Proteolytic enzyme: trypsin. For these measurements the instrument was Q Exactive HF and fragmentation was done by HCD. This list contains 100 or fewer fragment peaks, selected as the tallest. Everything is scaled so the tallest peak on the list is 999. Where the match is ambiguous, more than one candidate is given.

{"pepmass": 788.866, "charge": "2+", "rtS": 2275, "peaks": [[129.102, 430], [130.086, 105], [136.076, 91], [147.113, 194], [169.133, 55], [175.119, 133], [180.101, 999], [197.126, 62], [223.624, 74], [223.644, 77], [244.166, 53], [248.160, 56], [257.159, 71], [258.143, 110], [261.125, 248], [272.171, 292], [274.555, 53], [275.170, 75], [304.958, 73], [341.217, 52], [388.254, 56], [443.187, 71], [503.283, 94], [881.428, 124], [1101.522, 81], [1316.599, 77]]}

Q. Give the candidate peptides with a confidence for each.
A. LM[Oxidation]SQGYSYQDIQK (0.99)

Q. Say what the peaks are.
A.
mz,ion
129.102,y1-H2O
130.086,y1-NH3
136.076,Imm-Y
147.113,y1
197.126,b2-CH4SO
257.159,y2-H2O
258.143,y2-NH3
261.125,b2
275.170,y2
388.254,y3
503.283,y4
881.428,y7
1101.522,y9
1316.599,y11

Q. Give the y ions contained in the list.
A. y1, y2, y3, y4, y7, y9 and y11.

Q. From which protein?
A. E3 ubiquitin-protein ligase CBL (Cbl, P22682), residues 871 to 883.

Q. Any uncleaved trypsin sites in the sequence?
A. It has none.